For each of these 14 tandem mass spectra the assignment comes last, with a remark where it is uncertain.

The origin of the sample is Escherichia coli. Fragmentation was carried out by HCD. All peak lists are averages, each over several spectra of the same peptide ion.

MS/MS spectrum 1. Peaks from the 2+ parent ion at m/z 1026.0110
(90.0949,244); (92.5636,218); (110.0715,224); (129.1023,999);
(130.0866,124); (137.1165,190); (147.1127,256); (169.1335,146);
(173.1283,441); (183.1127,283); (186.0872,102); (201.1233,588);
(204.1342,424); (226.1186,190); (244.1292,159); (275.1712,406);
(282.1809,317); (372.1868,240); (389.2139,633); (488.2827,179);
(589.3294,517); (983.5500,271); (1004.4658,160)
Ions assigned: y1-H2O 129.1023 | y1-NH3 130.0866 | y1 147.1127 | a2 173.1283 | b2-H2O 183.1127 | internal NA 186.0872 | b2 201.1233 | y2 204.1342 | internal DK 244.1292 | y3 275.1712 | b3-H2O 282.1809 | y4-NH3 372.1868 | y4 389.2139 | y5 488.2827 | y6 589.3294 | y10-CH4SO 983.5500 | b9 1004.4658
Interpretation: VTVTDKQCEPM[Oxidation]TITVNAGK (prob. 90%)
Modifications: oxidation on M11
Source protein: Iron uptake system component EfeO (efeO, P0AB24)
Taxon: Escherichia coli

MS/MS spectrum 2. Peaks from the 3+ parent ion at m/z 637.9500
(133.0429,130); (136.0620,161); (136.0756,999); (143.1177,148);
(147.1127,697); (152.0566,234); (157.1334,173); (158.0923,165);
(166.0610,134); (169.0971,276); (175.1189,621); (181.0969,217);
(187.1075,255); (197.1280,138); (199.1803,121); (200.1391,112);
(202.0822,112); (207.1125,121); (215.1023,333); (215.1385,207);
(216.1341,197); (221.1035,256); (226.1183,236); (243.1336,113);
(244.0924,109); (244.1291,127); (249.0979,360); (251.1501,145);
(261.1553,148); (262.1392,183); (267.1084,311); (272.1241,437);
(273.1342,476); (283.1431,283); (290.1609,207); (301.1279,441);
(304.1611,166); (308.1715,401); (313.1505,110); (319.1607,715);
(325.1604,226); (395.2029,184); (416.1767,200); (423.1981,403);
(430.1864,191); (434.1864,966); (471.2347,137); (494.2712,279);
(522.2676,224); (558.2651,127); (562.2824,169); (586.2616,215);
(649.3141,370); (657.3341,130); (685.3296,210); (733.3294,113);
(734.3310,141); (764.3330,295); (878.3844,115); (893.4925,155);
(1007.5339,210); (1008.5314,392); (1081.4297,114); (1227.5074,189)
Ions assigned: imm Y 136.0756 | y1 147.1127 | a2 187.1075 | b2 215.1023 | internal SK 216.1341 | a3 244.1291 | internal LH 251.1501 | y2 262.1392 | b3 272.1241 | y5-NH3++ 273.1342 | internal HY 301.1279 | internal GLH 308.1715 | y3 319.1607 | y6++ 325.1604 | y4-H2O 416.1767 | internal DGLH 423.1981 | y4 434.1864 | internal GLHY 471.2347 | a5 494.2712 | b5 522.2676 | y5 562.2824 | y6 649.3141 | a6 657.3341 | b6 685.3296 | y8 878.3844 | y11 1227.5074
Interpretation: VDGLHYFSDNDSKDGDK (prob. 99%)
Modifications: none

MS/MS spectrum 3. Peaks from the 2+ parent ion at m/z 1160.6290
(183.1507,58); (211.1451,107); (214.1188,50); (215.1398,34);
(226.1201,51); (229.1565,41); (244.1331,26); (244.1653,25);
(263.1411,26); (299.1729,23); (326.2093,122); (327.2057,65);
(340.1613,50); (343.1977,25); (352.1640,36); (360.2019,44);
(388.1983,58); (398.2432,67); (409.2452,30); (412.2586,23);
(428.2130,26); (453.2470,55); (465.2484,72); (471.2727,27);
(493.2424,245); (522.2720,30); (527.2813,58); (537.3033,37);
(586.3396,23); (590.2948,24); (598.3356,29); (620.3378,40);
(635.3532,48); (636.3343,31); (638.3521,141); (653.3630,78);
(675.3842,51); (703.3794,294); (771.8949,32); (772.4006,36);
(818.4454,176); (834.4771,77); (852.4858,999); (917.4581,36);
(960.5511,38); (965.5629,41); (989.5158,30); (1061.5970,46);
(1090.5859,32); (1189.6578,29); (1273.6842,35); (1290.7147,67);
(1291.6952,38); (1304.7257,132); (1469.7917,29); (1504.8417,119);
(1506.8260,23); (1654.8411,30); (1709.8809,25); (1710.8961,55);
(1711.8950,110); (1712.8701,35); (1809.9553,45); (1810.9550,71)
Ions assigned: b2 214.1188 | y2-NH3 229.1565 | internal NIA 299.1729 | b3 327.2057 | b4 398.2432 | internal NIAI 412.2586 | y13-H2O++ 675.3842 | y17-H2O++ 818.4454 | b10-H2O 834.4771 | b10 852.4858 | y18 1710.8961 | y18 isotope 1711.8950 | y18 2nd isotope 1712.8701 | y19 1809.9553 | y19 isotope 1810.9550
Interpretation: VNIAIVGGGATGVELSAELHN[Deamidated]AVK (prob. 90%)
Modifications: deamidation on N21
Source protein: Type II NADH:quinone oxidoreductase (ndh, P00393)
Taxon: Escherichia coli

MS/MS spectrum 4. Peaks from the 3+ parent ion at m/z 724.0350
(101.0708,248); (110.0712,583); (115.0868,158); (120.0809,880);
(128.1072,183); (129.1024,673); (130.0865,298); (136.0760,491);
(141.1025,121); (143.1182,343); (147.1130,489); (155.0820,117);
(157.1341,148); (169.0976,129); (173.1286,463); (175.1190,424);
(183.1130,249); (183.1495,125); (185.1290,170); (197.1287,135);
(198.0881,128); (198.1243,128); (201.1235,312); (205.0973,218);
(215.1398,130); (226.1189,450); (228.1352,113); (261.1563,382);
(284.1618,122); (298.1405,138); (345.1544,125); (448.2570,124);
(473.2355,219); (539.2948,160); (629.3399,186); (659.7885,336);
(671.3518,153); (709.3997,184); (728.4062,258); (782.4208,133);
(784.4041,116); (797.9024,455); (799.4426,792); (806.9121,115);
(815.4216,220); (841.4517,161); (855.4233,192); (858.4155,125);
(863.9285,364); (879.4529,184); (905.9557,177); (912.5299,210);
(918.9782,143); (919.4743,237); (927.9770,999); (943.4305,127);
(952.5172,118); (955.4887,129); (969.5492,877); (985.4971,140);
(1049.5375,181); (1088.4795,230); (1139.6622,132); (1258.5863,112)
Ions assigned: imm Q 101.0708 | imm F 120.0809 | y1-H2O 129.1024 | y1-NH3 130.0865 | imm Y 136.0760 | y1 147.1130 | internal IA-CO 157.1341 | a2 173.1286 | b2-H2O 183.1130 | internal IA 185.1290 | internal PQ-CO 198.1243 | b2 201.1235 | internal FG 205.0973 | internal PQ 226.1189 | internal GLG 228.1352 | y2 261.1563 | y8-NH3++ 448.2570 | y4 473.2355 | y5 629.3399 | y6 728.4062 | y7-NH3 782.4208 | y7 799.4426 | y8 912.5299 | y9-NH3 952.5172 | b18++ 955.4887 | y9 969.5492 | y18++ 985.4971 | b10 1088.4795 | y11 1139.6622 | b12 1258.5863
Interpretation: VTDPQYFGTGLGIAVRPDNK with a sodium ion in place of a proton (+21.982 Da) (unlocalised) (prob. 99%)
Source protein: ABC transporter arginine-binding protein 1 (artJ, P30860)
Taxon: Escherichia coli

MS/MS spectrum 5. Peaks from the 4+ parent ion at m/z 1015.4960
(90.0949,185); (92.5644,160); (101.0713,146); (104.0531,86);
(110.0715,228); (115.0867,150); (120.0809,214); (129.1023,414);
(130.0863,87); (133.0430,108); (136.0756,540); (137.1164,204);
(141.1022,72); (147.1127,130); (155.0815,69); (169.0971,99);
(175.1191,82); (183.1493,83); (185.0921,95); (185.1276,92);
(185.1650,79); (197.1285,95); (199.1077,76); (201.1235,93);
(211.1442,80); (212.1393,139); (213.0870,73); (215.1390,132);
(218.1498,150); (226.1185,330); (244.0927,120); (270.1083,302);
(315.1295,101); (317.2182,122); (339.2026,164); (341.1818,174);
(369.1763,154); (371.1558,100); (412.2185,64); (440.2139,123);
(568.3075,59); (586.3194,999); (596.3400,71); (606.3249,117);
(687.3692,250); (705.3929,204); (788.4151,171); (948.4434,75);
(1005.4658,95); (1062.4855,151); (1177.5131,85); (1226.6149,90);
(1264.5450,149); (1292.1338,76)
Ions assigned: imm Q 101.0713 | imm M 104.0531 | imm H 110.0715 | y1-H2O 129.1023 | y1-NH3 130.0863 | imm C(cam) 133.0430 | imm Y 136.0756 | y1 147.1127 | internal PG 155.0815 | internal TP 199.1077 | y2-NH3 201.1235 | b2-NH3 211.1442 | y2 218.1498 | internal PQ 226.1185 | internal PGD 270.1083 | y3 317.2182 | internal PQL 339.2026 | internal PGDV 369.1763 | internal TPGD 371.1558 | internal PGDVA 440.2139 | y6-H2O 568.3075 | y6 586.3194 | internal PQLSAV 596.3400 | y7 687.3692 | b7 705.3929 | y8 788.4151 | y9 948.4434 | y10 1005.4658 | y11 1062.4855 | y12 1177.5131 | b25++ 1226.6149 | y13 1264.5450 | b26++ 1292.1338
Interpretation: VKTGVGYPQLSAVIEC[Carbamidomethyl]ADAAHGLGGMIVSDGGC[Carbamidomethyl]TTPGDVAK (prob. 90%)
Modifications: carbamidomethylation on C16 and carbamidomethylation on C33
Source protein: GMP reductase (guaC, P60560)
Taxon: Escherichia coli

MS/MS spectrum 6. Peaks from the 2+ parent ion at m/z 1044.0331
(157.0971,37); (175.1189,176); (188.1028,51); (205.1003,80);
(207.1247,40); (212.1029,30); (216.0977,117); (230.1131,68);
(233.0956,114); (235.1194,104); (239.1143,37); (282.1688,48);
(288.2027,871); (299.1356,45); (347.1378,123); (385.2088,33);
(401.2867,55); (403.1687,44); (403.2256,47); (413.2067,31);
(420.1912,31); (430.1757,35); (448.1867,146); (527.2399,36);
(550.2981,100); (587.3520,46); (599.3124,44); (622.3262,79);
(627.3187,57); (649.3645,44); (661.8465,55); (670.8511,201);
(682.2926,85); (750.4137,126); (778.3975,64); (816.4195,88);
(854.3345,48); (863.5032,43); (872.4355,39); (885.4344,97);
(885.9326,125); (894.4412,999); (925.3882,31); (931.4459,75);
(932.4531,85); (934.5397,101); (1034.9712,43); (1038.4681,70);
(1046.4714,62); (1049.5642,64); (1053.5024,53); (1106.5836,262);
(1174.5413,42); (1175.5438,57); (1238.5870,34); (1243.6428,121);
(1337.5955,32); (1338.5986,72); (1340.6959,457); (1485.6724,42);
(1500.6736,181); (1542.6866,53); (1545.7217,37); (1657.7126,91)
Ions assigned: y1 175.1189 | internal TM-CO 205.1003 | internal PH-CO 207.1247 | internal TM 233.0956 | internal PH 235.1194 | y2 288.2027 | y3 403.2256 | y4 550.2981 | y11++ 622.3262 | y5 649.3645 | y12-H2O++ 661.8465 | y12++ 670.8511 | y6 750.4137 | y7 863.5032 | y16-H2O++ 885.9326 | y8 934.5397 | y9 1049.5642 | y10 1106.5836 | y11 1243.6428 | y12 1340.6959
Interpretation: VAKTMN[Deamidated]TPHGDAITVFDLR (prob. 99%)
Modifications: deamidation on N6
Source protein: S-ribosylhomocysteine lyase (luxS, P45578)
Taxon: Escherichia coli

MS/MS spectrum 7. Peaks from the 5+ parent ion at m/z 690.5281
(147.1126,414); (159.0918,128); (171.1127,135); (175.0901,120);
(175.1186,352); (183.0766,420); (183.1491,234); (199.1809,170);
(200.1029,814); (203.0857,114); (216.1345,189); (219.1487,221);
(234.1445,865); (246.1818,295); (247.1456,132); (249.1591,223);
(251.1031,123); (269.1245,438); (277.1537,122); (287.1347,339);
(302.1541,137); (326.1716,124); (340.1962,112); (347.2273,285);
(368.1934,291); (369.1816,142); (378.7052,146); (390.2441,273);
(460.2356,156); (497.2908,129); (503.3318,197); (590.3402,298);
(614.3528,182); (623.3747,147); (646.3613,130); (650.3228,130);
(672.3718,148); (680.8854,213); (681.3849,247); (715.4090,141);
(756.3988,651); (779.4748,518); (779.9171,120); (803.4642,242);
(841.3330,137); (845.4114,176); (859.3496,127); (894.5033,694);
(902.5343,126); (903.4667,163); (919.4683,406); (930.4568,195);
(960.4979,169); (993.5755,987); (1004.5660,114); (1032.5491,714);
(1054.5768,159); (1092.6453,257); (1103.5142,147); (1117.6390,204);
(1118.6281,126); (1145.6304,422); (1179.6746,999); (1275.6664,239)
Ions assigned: y1 147.1126 | y2 246.1818 | y6 614.3528 | y7 715.4090 | y16++ 845.4114 | y9 903.4667 | y10 960.4979
Interpretation: VRC[Carbamidomethyl]MKM[Oxidation]AM[Oxidation]HGVDTPIDYLNSHGTSTPVGDVK (prob. 20%) / VRC[Carbamidomethyl]M[Oxidation]KMAM[Oxidation]HGVDTPIDYLNSHGTSTPVGDVK (prob. 20%) / VRC[Carbamidomethyl]M[Oxidation]KM[Oxidation]AMHGVDTPIDYLNSHGTSTPVGDVK (prob. 15%)
The fragments leave the site open.

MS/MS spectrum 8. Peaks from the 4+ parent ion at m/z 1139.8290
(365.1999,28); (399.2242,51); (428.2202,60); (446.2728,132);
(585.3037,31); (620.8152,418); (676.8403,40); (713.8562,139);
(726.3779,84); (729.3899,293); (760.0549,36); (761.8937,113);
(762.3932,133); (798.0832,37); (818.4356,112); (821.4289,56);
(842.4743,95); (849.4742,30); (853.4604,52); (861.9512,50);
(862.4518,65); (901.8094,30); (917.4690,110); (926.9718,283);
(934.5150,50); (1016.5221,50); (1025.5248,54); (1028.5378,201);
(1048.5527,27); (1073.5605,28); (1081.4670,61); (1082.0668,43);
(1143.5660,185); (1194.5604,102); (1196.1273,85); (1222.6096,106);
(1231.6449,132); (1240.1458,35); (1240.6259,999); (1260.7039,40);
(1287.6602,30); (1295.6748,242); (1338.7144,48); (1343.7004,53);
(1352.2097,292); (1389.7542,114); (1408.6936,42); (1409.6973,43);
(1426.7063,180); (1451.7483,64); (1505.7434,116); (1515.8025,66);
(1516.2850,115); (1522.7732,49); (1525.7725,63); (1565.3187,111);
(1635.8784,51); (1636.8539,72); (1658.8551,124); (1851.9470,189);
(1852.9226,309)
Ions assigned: y7++ 365.1999 | y4 446.2728 | y12++ 620.8152 | b12++ 676.8403 | y13++ 713.8562 | b13++ 726.3779 | y7 729.3899 | b21+++ 760.0549 | b14++ 761.8937 | b14++ isotope 762.3932 | b15++ 818.4356 | b23+++ 821.4289 | y8 842.4743 | b8 849.4742 | b16++ 861.9512 | b16++ isotope 862.4518 | b17-H2O++ 917.4690 | y17++ 926.9718 | b19-H2O++ 1016.5221 | b19++ 1025.5248 | y10 1028.5378 | b20-NH3++ 1073.5605 | b20++ 1082.0668 | y11 1143.5660 | b22++ 1196.1273 | y12-H2O 1222.6096 | b23++ 1231.6449 | y12 1240.6259 | b24-NH3++ 1287.6602 | y24-H2O++ 1295.6748 | b25-H2O++ 1343.7004 | b39+++ 1408.6936 | y13-NH3 1409.6973 | y13 1426.7063 | b13 1451.7483 | b14-NH3 1505.7434 | b28++ 1516.2850 | b14 1522.7732 | y14 1525.7725 | b15 1635.8784 | b30++ 1658.8551 | b17 1851.9470 | y17 1852.9226
Interpretation: VTGGLHQRPEYNVALSEPTLDLAQ[Deamidated]LPTEVWPN[Deamidated]GELPADLASR (prob. 99%)
Modifications: deamidation on Q24 and deamidation on N32
Source protein: Inorganic triphosphatase (ygiF, P30871)
Taxon: Escherichia coli

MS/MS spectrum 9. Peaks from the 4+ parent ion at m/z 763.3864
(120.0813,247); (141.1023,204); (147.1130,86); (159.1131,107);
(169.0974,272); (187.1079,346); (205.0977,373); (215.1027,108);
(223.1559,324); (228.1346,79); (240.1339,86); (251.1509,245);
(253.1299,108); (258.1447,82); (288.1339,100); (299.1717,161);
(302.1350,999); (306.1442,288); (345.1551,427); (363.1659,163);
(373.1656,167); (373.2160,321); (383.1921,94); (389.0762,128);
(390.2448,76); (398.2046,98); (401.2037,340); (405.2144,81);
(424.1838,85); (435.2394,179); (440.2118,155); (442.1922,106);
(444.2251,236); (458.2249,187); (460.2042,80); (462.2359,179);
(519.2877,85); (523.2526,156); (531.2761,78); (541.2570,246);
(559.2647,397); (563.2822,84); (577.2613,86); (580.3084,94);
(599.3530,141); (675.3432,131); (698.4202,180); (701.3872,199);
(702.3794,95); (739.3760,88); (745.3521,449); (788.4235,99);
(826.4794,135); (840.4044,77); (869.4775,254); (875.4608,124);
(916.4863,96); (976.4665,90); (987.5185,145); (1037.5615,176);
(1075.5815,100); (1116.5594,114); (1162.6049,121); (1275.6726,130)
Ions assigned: b2-NH3++ 120.0813 | y3-NH3 373.2160 | y3 390.2448 | b5 599.3530 | b6 698.4202 | y13++ 739.3760 | b7 826.4794 | y15++ 840.4044 | y7 875.4608 | y18++ 976.4665 | y9 1075.5815 | y10 1162.6049
Interpretation: VRELTVQATTGTNSDSDLSSIQDEIKSR (prob. 90%)
Modifications: none

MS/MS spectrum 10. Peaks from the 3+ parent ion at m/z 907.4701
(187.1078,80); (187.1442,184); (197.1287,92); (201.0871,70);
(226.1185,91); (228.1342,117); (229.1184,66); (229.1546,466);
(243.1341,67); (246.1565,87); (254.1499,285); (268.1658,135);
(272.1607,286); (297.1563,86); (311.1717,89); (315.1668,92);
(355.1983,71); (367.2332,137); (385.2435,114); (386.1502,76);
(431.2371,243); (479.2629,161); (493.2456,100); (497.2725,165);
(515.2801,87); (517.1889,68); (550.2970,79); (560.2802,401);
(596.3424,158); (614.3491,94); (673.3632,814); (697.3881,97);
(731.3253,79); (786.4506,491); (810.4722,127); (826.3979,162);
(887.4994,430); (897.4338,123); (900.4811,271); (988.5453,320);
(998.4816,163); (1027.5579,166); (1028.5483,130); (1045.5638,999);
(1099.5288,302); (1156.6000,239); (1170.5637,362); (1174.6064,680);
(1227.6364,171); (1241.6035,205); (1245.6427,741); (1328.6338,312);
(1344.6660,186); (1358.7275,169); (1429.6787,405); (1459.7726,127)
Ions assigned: b2 187.1078 | internal AE 201.0871 | internal VGA 228.1342 | internal IE 243.1341 | y2 246.1565 | internal ATV-H2O 254.1499 | b3-H2O 268.1658 | internal ATV 272.1607 | internal SVGA 315.1668 | y4 431.2371 | b6-H2O 497.2725 | b6 515.2801 | y5 560.2802 | b7-H2O 596.3424 | b7 614.3491 | y6 673.3632 | b8-H2O 697.3881 | y7 786.4506 | b9-H2O 810.4722 | y8 887.4994 | y9 988.5453 | y10-H2O 1027.5579 | y10-NH3 1028.5483 | y10 1045.5638 | y11-H2O 1156.6000 | y11 1174.6064 | y12-H2O 1227.6364 | y12 1245.6427 | b14-H2O 1344.6660 | y13 1358.7275 | y14 1459.7726
Interpretation: VSVGATVTIMC[Carbamidomethyl]AATLAEGTTIIENAAR (prob. 99%)
Modifications: carbamidomethylation on C11
Source protein: UDP-N-acetylglucosamine 1-carboxyvinyltransferase (murA, P0A749)
Taxon: Escherichia coli

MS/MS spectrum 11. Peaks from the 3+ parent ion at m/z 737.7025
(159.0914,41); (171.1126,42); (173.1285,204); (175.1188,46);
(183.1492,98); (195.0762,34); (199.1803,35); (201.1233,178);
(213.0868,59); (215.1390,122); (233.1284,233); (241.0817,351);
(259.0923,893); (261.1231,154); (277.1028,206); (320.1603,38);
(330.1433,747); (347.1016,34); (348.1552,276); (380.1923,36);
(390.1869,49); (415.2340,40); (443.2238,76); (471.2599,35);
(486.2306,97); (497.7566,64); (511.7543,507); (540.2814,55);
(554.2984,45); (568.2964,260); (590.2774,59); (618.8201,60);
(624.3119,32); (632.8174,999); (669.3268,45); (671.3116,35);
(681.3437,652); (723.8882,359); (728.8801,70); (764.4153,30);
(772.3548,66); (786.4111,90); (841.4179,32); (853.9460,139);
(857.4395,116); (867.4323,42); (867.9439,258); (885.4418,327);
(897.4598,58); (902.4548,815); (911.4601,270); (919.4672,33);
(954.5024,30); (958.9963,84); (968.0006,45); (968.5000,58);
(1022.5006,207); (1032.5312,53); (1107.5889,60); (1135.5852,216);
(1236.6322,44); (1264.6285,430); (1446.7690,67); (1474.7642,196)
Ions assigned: internal SL-CO 173.1285 | internal SL 201.1233 | internal TL 215.1390 | internal PY-CO 233.1284 | y2-H2O 259.0923 | internal PY 261.1231 | y2 277.1028 | internal PYS-H2O 330.1433 | internal PYS 348.1552 | internal HIE 380.1923 | y3 390.1869 | b8++ 443.2238 | internal PLPY 471.2599 | b4 486.2306 | b9++ 511.7543 | b10++ 568.2964 | internal PYSLE 590.2774 | b11++ 632.8174 | b6 671.3116 | b12++ 681.3437 | b13-H2O++ 728.8801 | b7 772.3548 | b14++ 786.4111 | a8 857.4395 | b8-H2O 867.4323 | b15++ 867.9439 | b8 885.4418 | b16-H2O++ 902.4548 | b16++ 911.4601 | b17-H2O++ 958.9963 | b17++ 968.0006 | b17++ isotope 968.5000 | b9 1022.5006 | b18++ 1032.5312 | a10 1107.5889 | b10 1135.5852 | a11 1236.6322 | b11 1264.6285 | a13 1446.7690 | b13 1474.7642
Interpretation: VRDDANTLHIEPLPYSLEE (prob. 99%)
Modifications: none
Source protein: tRNA-modifying protein YgfZ (ygfZ, P0ADE8)
Taxon: Escherichia coli

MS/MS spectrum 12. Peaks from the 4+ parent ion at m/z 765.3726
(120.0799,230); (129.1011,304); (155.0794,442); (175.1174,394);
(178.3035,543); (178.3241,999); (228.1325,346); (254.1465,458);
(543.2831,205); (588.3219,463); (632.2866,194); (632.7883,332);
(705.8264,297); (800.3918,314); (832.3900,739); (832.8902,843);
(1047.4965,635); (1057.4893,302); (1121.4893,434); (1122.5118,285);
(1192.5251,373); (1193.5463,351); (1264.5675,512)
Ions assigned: imm F 120.0799 | internal PG 155.0794 | y1 175.1174 | b2 228.1325 | internal PGV 254.1465 | internal PGVFAA 543.2831 | y4 588.3219 | y11++ 632.2866 | b13-H2O++ 632.7883 | y12++ 705.8264 | y15-CH4SO++ 800.3918 | y15++ 832.3900 | y15++ isotope 832.8902 | y9-CH4SO 1057.4893 | y9 1121.4893 | y10 1192.5251 | y10 isotope 1193.5463 | b13-H2O 1264.5675
Interpretation: VQSGIHGN[Deamidated]ATQTSIPGVFAAGDVM[Oxidation]DHIYR (prob. 90%)
Modifications: deamidation on N8 and oxidation on M24
Source protein: Thioredoxin reductase (trxB, P0A9P4)
Taxon: Escherichia coli

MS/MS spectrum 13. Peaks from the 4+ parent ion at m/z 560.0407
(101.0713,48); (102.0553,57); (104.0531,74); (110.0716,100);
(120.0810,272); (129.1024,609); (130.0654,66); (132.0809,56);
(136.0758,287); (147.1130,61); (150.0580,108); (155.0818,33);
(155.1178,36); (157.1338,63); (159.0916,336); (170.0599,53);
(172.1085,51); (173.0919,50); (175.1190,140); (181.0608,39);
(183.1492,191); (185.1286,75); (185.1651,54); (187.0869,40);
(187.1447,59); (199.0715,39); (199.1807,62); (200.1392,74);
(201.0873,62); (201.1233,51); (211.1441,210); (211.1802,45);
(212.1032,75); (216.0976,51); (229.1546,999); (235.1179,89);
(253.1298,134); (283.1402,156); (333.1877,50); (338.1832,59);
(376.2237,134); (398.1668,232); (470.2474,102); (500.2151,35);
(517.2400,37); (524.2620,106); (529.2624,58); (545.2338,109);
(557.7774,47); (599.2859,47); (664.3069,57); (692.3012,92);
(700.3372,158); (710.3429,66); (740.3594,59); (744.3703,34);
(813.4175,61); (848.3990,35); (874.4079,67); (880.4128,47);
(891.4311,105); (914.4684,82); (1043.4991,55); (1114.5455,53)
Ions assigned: imm E 102.0553 | imm H 110.0716 | y1 175.1190 | b2-NH3 211.1441 | y3 333.1877 | y4 470.2474 | b5 529.2624 | y10++ 557.7774 | y5 599.2859 | y6 700.3372 | y7 813.4175 | y8 914.4684 | y9 1043.4991 | y10 1114.5455
Interpretation: VKEGDPN[Deamidated]LGVIAETLTEHGTR (prob. 99%)
Modifications: deamidation on N7
Source protein: Glutathione synthetase (gshB, P04425)
Taxon: Escherichia coli

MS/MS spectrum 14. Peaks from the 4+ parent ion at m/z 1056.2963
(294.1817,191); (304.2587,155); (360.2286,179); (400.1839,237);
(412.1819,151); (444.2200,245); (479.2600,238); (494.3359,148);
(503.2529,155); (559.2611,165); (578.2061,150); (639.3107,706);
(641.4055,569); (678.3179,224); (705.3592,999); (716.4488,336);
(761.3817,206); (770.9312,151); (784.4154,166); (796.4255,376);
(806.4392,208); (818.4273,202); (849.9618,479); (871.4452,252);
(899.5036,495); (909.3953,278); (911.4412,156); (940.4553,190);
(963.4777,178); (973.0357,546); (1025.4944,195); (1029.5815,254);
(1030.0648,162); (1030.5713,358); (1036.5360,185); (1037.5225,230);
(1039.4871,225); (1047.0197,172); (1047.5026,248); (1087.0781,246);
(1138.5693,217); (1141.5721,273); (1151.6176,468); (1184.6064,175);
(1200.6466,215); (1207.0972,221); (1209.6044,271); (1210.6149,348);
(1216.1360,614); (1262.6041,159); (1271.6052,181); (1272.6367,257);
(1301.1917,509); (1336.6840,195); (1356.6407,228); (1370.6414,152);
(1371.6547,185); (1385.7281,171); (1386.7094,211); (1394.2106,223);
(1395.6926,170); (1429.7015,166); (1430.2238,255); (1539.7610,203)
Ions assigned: y2 294.1817 | b3 360.2286 | internal PEGQ 412.1819 | y4 479.2600 | internal PEYI 503.2529 | b6 641.4055 | y6 705.3592 | y7 818.4273 | y18++ 1030.0648 | b9 1030.5713 | b11 1200.6466 | y12 1385.7281 | y12 isotope 1386.7094 | y26++ 1430.2238
Interpretation: VLFPLAPEYIGYADAGLEEDLFVSARPN[Deamidated]IELLPEGQFK (prob. 90%)
Modifications: deamidation on N28
Source protein: Valine--pyruvate aminotransferase (avtA, P09053)
Taxon: Escherichia coli